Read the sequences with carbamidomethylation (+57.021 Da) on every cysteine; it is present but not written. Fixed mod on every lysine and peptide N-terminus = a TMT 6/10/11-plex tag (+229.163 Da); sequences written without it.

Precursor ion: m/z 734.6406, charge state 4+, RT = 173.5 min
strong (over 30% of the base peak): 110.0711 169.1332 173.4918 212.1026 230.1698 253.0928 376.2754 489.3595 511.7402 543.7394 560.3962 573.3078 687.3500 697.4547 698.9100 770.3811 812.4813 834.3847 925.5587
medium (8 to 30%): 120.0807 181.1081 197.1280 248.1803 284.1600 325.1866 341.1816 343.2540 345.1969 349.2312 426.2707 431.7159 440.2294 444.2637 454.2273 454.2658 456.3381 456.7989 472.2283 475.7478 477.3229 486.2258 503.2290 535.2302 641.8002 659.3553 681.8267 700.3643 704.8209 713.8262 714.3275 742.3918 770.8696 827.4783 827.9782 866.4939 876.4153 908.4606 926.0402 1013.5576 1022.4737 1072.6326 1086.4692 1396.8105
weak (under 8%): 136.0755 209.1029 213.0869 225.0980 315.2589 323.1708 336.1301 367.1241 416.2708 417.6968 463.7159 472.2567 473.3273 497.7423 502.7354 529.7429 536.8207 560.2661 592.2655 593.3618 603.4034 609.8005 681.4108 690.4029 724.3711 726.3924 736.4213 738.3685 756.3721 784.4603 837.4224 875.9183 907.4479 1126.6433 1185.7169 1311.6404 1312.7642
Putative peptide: DVENM(ox)HDPVSGLPNLFLDHALK
Estimated confidence: firm
Competing matches: nothing close
Modifications: oxidation on M5
Chemical formula: C125[13C]8H209N31[15N]2O39S
Precursor mass error: +0.6 ppm
Share of listed intensity explained: 70%
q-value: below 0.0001
Explained peaks:
110.0711,immonium H
543.7394,b7^2
687.3500,b4
376.2754,y1
560.3962,y3
489.3595,y2
697.4547,y4
698.9100,y10^2
230.1698,whole tag
212.1026,int(PN)
573.3078,b3
812.4813,y5
253.0928,int(HD)
834.3847,b5
169.1332,int(PV-28)
925.5587,y6
325.1866,int(LPN)
1022.4737,b7-64
120.0807,immonium F
1072.6326,y7
1396.8105,y10
444.2637,b2
341.1816,int(PVSG)
345.1969,b1
349.2312,y4^2
714.3275,b11^2 iso1
713.8262,b11^2
197.1280,int(PV)
704.8209,b11-18^2
641.8002,b9^2
659.3553,a4
1086.4692,b7
454.2658,int(PVSGL)
827.9782,y13^2 iso1
284.1600,int(PVS)
700.3643,int(PNLFLD)
876.4153,b14^2 iso1
827.4783,y13^2
181.1081,int(HA-28)
486.2258,b6^2
535.2302,b7-17^2
209.1029,int(HA)
875.9183,b14^2
1185.7169,y8
225.0980,int(HD-28)
213.0869,int(DP)
536.8207,y7^2
593.3618,y8^2
592.2655,b8^2
472.2567,int(PNLF)
416.2708,a2
690.4029,y10-17^2
907.4479,b6-64

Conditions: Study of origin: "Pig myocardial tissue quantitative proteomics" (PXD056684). The sample was prepared from Sus scrofa domesticus. Recorded for this sample: strain: Large White; material: myocardial tissue. Proteins were cut into peptides with trypsin. Note that the data were acquired on Orbitrap Fusion with HCD fragmentation.